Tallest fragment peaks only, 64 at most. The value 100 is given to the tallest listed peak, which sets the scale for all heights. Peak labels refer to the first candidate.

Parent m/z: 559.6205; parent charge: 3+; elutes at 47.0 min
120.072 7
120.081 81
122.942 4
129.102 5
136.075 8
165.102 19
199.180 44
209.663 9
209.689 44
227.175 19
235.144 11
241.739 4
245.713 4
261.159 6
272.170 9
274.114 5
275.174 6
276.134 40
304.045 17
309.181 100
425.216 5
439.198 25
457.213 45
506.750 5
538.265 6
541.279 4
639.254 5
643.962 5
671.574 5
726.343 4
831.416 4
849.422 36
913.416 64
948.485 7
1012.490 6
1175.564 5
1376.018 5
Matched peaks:
* 275.174 = y3 +GAK
* 541.279 = y5 +HE
* 913.416 = y8 +PQM[Oxidation]
* 457.213 = y8(2+)
* 1012.490 = y9 +V
* 506.750 = y9(2+)
* 1175.564 = y10 +Y
* 227.175 = b2 +LL
* 129.102 = y1-H2O
* 849.422 = y8-CH4SO
* 425.216 = y8-CH4SO(2+)
* 199.180 = a2
* 261.159 = internal LF
* 276.134 = internal FQ
* 439.198 = internal FQY
* 538.265 = internal FQYV
* 639.254 = internal PQM[Oxidation]HE
* 120.081 = imm(F)
* 136.075 = imm(Y)
Putative peptide: LLFQYVPQM[Oxidation]HEGAK (strong)
Molecular formula: C77H117N19O21S | Precursor error: +0.3 ppm | Bonds covered: 6 of 13 | Observed mass: 1675.840 Da | Stretches of unproven order: F3-Q4, P7-M9, H10-E11, G12-K14

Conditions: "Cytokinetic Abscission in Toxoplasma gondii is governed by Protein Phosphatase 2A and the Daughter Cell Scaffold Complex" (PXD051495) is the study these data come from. The sample derives from Toxoplasma gondii. Digested with trypsin. Analysis was carried out on Q Exactive HF.